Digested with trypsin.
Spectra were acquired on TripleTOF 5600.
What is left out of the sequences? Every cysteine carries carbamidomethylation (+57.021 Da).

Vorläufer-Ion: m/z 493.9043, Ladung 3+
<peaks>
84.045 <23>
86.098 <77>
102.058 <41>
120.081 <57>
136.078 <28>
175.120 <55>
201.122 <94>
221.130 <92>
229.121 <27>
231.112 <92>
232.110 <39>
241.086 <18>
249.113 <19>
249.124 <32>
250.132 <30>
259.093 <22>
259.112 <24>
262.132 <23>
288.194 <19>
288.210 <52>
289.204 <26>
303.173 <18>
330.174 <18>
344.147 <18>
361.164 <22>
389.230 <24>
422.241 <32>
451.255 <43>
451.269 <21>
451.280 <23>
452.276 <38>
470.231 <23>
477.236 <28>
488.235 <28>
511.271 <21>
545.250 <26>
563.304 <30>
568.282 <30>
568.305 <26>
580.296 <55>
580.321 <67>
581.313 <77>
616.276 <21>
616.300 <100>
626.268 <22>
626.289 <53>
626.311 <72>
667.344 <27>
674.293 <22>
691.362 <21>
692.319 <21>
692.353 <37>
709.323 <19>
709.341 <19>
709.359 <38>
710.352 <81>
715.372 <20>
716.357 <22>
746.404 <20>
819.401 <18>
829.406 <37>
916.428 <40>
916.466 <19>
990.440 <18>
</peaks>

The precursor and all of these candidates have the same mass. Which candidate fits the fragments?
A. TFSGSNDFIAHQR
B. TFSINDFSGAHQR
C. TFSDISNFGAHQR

Option C.

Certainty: firm
Labelled peaks: imm(Q-17) (84.045), imm(L/I) (86.098), imm(F) (120.081), y1 (175.120), a2 (221.130), b2-18 (231.112), b2 (249.124), y2 (303.173), p-17^3 (488.235), y4 (511.271), y5 (568.305), y11^2 (616.300), y6 (715.372), y7 (829.406), y8 (916.428)